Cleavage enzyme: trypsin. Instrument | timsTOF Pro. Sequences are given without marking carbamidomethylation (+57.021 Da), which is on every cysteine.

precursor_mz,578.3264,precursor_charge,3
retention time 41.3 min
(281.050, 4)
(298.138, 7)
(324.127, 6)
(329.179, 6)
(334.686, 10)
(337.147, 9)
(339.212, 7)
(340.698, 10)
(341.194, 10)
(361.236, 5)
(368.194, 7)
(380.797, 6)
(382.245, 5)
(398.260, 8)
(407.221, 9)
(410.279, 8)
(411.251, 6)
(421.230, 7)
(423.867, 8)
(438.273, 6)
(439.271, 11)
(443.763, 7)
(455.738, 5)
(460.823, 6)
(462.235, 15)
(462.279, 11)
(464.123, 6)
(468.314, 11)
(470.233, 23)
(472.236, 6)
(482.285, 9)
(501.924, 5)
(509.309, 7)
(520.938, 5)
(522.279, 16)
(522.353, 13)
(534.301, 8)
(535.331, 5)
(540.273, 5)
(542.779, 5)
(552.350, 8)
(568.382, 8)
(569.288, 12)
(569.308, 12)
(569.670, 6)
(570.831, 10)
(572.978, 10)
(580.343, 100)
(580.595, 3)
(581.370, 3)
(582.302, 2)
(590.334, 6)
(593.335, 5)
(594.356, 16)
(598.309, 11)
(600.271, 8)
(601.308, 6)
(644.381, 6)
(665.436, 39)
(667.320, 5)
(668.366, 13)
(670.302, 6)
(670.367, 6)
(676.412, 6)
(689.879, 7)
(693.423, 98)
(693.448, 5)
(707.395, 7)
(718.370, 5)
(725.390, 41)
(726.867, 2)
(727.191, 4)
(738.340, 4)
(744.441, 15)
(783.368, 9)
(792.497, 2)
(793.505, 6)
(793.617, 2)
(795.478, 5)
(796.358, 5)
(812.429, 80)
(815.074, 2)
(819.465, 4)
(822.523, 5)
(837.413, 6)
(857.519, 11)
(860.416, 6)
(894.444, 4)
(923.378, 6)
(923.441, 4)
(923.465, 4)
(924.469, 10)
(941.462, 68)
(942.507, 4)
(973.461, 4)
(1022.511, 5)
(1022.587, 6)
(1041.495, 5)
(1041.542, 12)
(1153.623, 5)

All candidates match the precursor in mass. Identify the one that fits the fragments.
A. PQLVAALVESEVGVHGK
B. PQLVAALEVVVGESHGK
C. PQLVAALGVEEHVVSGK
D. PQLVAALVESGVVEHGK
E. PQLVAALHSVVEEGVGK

(D)
A count of matched b and y ions gives 10 for A, 7 for B, 5 for C, 14 for D and 5 for E.

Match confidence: near certain
Peak assignments: 324.13 int. EHG; 334.69 y6++; 341.19 y3; 410.28 a4; 438.27 b4; 462.24 y9-H2O++; 470.23 y4; 509.31 b5; 552.35 a6; 569.31 y5; 580.34 b6; 665.44 a7; 668.37 y6; 676.41 b7-NH3; 693.42 b7; 707.40 y7-H2O; 725.39 y7; 792.50 b8; 812.43 y8; 923.47 y9-H2O; 941.46 y9; 1022.51 y10-H2O; 1153.62 y11